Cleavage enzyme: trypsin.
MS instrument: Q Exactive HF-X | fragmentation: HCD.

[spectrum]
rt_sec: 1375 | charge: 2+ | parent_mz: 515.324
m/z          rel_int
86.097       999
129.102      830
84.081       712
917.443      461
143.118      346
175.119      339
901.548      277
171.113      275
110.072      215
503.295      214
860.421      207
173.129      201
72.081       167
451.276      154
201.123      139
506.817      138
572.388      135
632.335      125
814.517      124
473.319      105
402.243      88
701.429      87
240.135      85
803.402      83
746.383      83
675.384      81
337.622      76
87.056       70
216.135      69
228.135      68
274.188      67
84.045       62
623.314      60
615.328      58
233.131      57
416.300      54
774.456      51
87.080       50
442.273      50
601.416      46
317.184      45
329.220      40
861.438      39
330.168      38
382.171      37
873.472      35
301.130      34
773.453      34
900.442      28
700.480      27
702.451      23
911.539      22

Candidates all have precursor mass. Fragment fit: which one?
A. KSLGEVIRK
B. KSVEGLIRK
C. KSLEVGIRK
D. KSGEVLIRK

C
The counts of b and y ions that match are 8 for A, 6 for B, 10 for C and 6 for D.

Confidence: 0.99
Ions assigned: 72.081 imm(V), 84.045 imm(E-H2O), 84.081 imm(K-NH3), 86.097 imm(L/I), 129.102 y1-H2O+, 216.135 b2+, 329.220 b3+, 330.168 int. SLE, 416.300 y3+, 442.273 b8++, 451.276 y8++, 473.319 y4+, 506.817 p-NH3++, 572.388 y5+, 701.429 y6+, 814.517 y7+, 901.548 y8+